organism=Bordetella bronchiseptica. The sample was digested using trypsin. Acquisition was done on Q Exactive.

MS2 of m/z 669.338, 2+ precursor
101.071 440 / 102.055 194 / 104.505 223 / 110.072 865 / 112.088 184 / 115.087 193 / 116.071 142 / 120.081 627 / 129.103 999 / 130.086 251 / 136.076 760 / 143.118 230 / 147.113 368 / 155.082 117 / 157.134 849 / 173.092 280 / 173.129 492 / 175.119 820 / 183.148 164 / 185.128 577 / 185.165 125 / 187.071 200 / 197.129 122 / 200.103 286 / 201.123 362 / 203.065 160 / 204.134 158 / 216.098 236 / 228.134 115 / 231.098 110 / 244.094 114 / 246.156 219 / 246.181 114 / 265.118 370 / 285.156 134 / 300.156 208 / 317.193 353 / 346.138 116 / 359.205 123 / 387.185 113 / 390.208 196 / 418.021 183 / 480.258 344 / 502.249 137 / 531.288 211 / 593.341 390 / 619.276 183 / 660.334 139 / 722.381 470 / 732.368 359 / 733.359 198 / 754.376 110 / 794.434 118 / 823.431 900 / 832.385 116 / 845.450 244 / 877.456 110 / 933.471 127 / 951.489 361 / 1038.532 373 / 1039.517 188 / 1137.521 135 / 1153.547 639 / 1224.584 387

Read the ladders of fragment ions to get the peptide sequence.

The precursor ion (m/z 669.338, charge 2+) has a neutral mass of 1336.661 Da.

y ions: C-terminus first, starting mass water plus a proton (19.018):
y1 175.119: +156.101 = R
y2 246.156: +71.037 = A
y3 317.193: +71.037 = A
y4 480.258: +163.065 = Y
y5 593.341: +113.083 = L/I
y6 722.381: +129.040 = E
y7 823.431: +101.050 = T
y8 951.489: +128.058 = Q
y9 1038.532: +87.043 = S
y10 1153.547: +115.015 = D
y11 1224.584: +71.037 = A
Step from the final y ion to the whole peptide (MH+): 113.08 = L/I

b ions read from the N-terminal end; the starting point is a proton (1.007):
b2 185.128: +184.121 = a mass that would fit A + L/I
b3 300.156: +115.028 = D
b4 387.185: +87.029 = S

Answer: the peptide is IADSQTELYAAR, with calculated mass 1336.662 Da. The ladders do not distinguish L from I.

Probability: 99%
Interpreted peaks: 175.119 = y1, 246.156 = y2, 317.193 = y3, 480.258 = y4, 593.341 = y5, 722.381 = y6, 823.431 = y7, 951.489 = y8, 1038.532 = y9, 1153.547 = y10, 1224.584 = y11, 185.128 = b2, 300.156 = b3, 387.185 = b4, 933.471 = y8-H2O, 157.134 = a2, 660.334 = precursor-H2O++, 187.071 = internal AD, 203.065 = internal DS, 216.098 = internal SQ, 231.098 = internal TE, 101.071 = imm Q, 102.055 = imm E, 112.088 = imm R-NH3, 136.076 = imm Y